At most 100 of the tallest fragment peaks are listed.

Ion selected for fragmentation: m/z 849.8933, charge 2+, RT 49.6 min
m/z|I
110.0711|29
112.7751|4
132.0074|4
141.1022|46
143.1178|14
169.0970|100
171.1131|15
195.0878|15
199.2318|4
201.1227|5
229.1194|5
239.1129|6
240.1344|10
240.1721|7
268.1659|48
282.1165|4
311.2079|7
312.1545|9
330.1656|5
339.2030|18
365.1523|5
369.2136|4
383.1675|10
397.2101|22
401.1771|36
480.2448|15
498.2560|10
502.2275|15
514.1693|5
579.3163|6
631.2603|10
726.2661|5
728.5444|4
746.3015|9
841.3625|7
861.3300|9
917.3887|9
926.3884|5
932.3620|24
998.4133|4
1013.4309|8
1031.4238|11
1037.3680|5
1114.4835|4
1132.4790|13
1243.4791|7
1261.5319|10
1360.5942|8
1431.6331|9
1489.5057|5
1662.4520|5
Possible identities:
- VAPAVETVADDETHGST, confident, 99%
Modified residues: none
Chemical formula: C70H111N19O30
Share of listed intensity explained: 84%
Backbone bonds with an ion: 12 of 16
Protein match: NUDIX domain-containing protein (JK351_12485, A0A8T5C3S2)
Location: 129-145
Protein's organism: Haloferax volcanii
Termini: one end was not made by the enzyme
Order taken from the database: V1-A2, H14-T17
Assigned peaks:
| m/z | ion |
|---|---|
| 110.0711 | Imm-H |
| 141.1022 | AP-CO internal |
| 143.1178 | a2 |
| 169.0970 | AP internal |
| 171.1131 | b2 |
| 195.0878 | HG internal |
| 201.1227 | TV internal |
| 229.1194 | VE internal |
| 239.1129 | TH internal |
| 240.1344 | APA internal |
| 240.1721 | a3 |
| 268.1659 | b3 |
| 311.2079 | a4 |
| 312.1545 | VET-H2O internal |
| 330.1656 | VET internal |
| 339.2030 | b4 |
| 383.1675 | y4-H2O |
| 397.2101 | PAVE internal |
| 401.1771 | y4 |
| 498.2560 | PAVET internal |
| 502.2275 | y5 |
| 631.2603 | y6 |
| 746.3015 | y7 |
| 861.3300 | y8 |
| 932.3620 | y9 |
| 1013.4309 | y10-H2O |
| 1031.4238 | y10 |
| 1114.4835 | y11-H2O |
| 1132.4790 | y11 |
| 1261.5319 | y12 |
| 1360.5942 | y13 |
| 1431.6331 | y14 |

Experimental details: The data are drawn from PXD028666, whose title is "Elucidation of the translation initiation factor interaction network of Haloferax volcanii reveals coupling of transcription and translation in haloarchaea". Species of origin: Haloferax volcanii. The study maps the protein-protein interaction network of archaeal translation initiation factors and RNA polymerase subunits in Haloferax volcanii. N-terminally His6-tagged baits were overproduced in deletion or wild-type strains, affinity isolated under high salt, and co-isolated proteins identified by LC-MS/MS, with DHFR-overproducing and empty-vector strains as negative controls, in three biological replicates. Sample details: material: cytoplasmic extract, nickel affinity eluate; extract: His6-tag co-affinity isolation, tryptic digest. Proteolysis was carried out with trypsin. Setup: LTQ Orbitrap Velos, HCD.